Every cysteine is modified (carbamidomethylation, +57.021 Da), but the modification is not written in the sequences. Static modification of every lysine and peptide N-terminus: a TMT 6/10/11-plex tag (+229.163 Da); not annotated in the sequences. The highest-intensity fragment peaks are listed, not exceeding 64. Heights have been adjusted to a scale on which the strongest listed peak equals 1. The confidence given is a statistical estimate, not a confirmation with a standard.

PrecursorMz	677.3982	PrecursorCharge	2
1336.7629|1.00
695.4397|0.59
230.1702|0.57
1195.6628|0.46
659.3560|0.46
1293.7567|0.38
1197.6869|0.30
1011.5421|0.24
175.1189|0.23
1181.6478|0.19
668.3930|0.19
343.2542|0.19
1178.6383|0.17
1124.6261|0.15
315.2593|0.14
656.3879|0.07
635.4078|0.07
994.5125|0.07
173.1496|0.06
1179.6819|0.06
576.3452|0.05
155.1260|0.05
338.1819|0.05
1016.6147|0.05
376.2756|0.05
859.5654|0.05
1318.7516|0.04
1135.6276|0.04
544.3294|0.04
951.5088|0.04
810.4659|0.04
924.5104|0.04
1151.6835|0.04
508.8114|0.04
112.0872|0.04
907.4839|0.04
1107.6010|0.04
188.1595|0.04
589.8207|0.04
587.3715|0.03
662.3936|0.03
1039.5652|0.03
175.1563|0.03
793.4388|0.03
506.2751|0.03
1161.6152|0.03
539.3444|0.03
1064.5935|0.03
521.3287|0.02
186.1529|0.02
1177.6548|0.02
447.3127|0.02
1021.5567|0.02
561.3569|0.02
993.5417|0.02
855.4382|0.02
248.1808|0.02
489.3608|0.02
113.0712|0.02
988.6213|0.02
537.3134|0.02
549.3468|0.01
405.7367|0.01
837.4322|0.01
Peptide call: LSNDKYR
ID confidence: confident
Modified residues: only the fixed ones; Molecular formula: C54[13C]8H102N14[15N]2O17; Calculated monoisotopic mass: 1352.7818 Da; Mass error: +0.0 ppm; Share of listed intensity explained: 46%; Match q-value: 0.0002; Species: Staphylococcus aureus; Measured neutral mass: 1352.782 Da
Identified fragments: 175.12 is y1 | 338.18 is y2 | 695.44 is y3 | 810.47 is y4 | 405.74 is y4++ | 924.51 is y5 | 1011.54 is y6 | 506.28 is y6++ | 343.25 is b1 | 544.33 is b3 | 659.36 is b4 | 1016.61 is b5 | 508.81 is b5++ | 1179.68 is b6 | 793.44 is y4-NH3 | 907.48 is y5-NH3 | 994.51 is y6-NH3 | 315.26 is a1 | 988.62 is a5 | 1151.68 is a6 | 668.39 is precursor-H2O++ | 112.09 is Imm-R-NH3 | 230.17 is intact tag

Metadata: The sample is from Staphylococcus aureus. Conditions of this sample: tmt mix: ticagrelor doses and temperatures (2D thermal proteome profiling). The digest was prepared with trypsin. The spectra were recorded on Q Exactive.